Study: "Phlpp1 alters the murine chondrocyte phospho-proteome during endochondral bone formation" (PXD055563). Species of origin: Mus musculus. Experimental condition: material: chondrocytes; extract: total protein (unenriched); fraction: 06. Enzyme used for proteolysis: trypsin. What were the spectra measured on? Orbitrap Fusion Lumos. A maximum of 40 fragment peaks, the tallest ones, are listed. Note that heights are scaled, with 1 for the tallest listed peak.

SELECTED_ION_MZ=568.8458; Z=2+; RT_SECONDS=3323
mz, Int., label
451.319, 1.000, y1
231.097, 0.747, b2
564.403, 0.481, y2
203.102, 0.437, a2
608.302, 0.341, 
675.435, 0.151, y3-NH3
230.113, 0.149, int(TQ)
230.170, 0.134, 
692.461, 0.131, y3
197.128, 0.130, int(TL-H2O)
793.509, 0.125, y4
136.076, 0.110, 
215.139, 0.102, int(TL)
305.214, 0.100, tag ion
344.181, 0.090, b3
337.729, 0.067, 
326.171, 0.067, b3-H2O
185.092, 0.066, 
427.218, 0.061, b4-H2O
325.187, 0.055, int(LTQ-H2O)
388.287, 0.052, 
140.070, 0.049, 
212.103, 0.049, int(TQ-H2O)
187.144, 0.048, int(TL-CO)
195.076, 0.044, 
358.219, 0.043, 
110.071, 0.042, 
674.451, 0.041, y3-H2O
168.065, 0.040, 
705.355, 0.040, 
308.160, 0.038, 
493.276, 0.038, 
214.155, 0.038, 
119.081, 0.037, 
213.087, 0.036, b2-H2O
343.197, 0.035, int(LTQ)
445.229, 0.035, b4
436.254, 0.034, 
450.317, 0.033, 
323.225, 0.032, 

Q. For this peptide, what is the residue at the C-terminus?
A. That is lysine (K).

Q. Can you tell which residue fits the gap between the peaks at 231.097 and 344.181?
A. Gap: 113.084 | Match: leucine or isoleucine (L/I) | Residue mass: 113.084

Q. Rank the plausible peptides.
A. ETLTQIK(+304.21) (prob. 99%)

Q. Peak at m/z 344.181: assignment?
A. m/z 344.181 represents b3, namely the first 3 residues (ETL), charge 1+.

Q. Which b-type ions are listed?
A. b2, b3 and b4.